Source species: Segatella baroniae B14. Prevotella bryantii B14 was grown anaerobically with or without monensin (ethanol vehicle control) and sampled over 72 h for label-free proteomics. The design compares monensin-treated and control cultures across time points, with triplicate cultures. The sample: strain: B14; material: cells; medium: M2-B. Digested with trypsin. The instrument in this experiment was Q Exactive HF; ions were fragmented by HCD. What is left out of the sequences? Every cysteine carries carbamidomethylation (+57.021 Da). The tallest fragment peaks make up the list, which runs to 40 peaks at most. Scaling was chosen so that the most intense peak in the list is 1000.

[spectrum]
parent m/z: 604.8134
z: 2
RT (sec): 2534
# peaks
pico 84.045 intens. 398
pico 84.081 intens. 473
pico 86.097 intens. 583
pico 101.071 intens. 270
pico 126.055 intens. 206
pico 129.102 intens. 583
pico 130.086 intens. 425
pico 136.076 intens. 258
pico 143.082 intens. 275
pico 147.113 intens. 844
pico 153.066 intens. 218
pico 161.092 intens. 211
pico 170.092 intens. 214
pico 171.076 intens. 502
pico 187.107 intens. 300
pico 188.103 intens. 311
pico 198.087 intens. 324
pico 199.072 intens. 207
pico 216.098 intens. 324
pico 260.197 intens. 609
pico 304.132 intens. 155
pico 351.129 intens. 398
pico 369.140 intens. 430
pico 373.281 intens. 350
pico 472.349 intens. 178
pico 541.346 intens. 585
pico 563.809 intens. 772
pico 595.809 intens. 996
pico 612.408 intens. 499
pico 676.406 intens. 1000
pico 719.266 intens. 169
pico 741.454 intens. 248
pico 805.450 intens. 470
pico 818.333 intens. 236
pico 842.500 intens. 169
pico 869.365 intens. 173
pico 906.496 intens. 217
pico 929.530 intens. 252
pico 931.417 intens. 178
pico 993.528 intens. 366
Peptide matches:
- QSSTEGM(ox)VLLK (99%)
Elemental formula: C50H89N13O19S
Calculated mass: 1207.6118 Da
Error: +0.3 ppm
Matched intensity: 70%
Bonds covered: 8 of 10
From protein: Exo-1,4-beta glucosidase (PBR_0352, D8DY03)
Position in protein: 357-367
Protein's organism: Segatella baroniae
Residues whose order the peaks leave open: Q1-S2, G6-M7
Annotated peaks: imm E-H2O = 84.045 | imm K-NH3 = 84.081 | imm L/I = 86.097 | a1 = 101.071 | y1-H2O = 129.102 | y1-NH3 = 130.086 | y1 = 147.113 | a2 = 188.103 | b2-H2O = 198.087 | b2-NH3 = 199.072 | b2 = 216.098 | y2 = 260.197 | internal-GM(ox)V = 304.132 | y3 = 373.281 | y4 = 472.349 | p-H2O^2+ = 595.809 | y6-CH4SO = 612.408 | y6 = 676.406 | b7-H2O = 719.266 | y7-CH4SO = 741.454 | y7 = 805.450 | b8-H2O = 818.333 | y8-CH4SO = 842.500 | y8 = 906.496 | y9-CH4SO = 929.530 | b9-H2O = 931.417 | y9 = 993.528